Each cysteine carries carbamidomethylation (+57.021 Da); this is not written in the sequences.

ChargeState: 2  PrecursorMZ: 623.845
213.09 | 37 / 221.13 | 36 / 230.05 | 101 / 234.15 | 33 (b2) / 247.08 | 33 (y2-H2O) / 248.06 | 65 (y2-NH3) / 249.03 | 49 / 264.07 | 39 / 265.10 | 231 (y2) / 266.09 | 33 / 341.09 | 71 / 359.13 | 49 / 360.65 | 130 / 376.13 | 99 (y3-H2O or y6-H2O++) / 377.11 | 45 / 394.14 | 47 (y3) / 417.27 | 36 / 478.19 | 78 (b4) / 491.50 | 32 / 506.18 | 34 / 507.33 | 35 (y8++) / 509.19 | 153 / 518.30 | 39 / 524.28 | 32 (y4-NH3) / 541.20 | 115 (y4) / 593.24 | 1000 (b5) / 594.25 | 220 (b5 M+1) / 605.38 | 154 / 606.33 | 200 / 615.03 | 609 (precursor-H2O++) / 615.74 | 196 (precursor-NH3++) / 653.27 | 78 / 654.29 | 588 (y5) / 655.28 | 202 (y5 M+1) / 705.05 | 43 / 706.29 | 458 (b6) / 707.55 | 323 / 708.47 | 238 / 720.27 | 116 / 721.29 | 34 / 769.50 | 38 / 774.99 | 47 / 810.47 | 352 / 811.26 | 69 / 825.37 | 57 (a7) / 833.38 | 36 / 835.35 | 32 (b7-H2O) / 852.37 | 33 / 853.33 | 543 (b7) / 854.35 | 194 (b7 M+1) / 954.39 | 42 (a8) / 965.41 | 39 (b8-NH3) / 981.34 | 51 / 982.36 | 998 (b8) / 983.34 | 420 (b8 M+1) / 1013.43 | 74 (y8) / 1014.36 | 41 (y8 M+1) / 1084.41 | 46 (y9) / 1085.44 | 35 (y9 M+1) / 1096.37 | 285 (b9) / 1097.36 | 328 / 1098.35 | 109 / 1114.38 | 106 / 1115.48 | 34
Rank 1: R(+6)APFDLFENK(+4), 0.99
Elemental formula: C51[13C]6H81[2H]4N15O16; Monoisotopic mass: 1245.6751 Da; Explained intensity: 68%

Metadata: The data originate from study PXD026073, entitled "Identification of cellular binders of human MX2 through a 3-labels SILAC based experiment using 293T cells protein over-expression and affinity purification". Sample source (organism): Homo sapiens. Sample details: strain: 293T; material: cell lysate; extract: streptavidin affinity purification. The proteins had been digested by trypsin. The instrument in this experiment was LTQ Orbitrap Velos. Fragment tolerance: 0.5 m/z.